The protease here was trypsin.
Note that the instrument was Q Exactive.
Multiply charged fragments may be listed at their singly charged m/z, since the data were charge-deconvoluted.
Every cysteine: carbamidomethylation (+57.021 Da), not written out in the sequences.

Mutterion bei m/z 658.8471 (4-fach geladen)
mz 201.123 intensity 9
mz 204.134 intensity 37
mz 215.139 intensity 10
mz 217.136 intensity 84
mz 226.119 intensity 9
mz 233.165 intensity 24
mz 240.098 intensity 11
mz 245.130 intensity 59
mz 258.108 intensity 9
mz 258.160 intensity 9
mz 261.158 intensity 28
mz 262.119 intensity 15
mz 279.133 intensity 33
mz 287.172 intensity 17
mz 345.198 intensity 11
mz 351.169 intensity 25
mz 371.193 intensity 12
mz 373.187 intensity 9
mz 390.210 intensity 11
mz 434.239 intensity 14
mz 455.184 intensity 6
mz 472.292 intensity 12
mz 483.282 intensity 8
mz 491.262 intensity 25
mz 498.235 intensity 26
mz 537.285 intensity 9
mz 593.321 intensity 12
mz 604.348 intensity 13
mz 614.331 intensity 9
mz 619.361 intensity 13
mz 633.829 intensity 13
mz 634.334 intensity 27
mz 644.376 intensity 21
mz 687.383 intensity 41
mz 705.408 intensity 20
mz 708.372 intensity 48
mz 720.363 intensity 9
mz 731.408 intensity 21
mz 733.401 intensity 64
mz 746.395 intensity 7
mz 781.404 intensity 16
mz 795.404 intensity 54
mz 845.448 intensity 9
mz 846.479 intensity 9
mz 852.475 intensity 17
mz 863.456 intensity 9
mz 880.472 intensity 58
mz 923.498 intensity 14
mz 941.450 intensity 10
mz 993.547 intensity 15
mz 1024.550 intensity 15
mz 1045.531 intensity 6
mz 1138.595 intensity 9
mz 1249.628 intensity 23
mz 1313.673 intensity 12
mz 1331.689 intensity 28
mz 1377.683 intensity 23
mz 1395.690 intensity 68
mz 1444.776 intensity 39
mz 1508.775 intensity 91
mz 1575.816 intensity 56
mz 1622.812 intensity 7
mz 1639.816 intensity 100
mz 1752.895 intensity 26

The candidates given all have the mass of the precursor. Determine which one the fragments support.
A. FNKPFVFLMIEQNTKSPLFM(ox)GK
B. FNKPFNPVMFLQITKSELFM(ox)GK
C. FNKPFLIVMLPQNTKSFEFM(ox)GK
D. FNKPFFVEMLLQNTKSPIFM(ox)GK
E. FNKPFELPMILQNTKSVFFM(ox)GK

A, which is FNKPFVFLMIEQNTKSPLFM(ox)GK. Number of matched b and y ions: 19 for A, 6 for B, 6 for C, 15 for D and 7 for E.

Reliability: 0.99
Marked peaks: 1639.816 y14, 1508.775 y13, 1395.690 y12, 733.401 b6, 245.130 internal PF, 880.472 b7, 1575.816 y14-CH4SO, 795.404 y7, 708.372 y6, 1444.776 y13-CH4SO, 204.134 y2, 1331.689 y12-CH4SO, 261.158 internal FL, 634.334 b5, 498.235 y4, 1752.895 y15, 351.169 y3, 491.262 internal PFVF, 233.165 internal FL-CO, 1249.628 y11-NH3, 1377.683 y12-H2O, 731.408 y7-CH4SO, 644.376 y6-CH4SO, 705.408 a6, 852.475 a7, 287.172 y3-CH4SO, 1024.550 y9, 993.547 b8, 262.119 b2, 923.498 y8, 434.239 y4-CH4SO, 633.829 y11++, 604.348 internal PFVFL, 472.292 internal KPFV, 371.193 internal IEQ, 240.098 internal EQ-H2O, 390.210 b3, 258.108 internal EQ, 1138.595 y10, 373.187 b3-NH3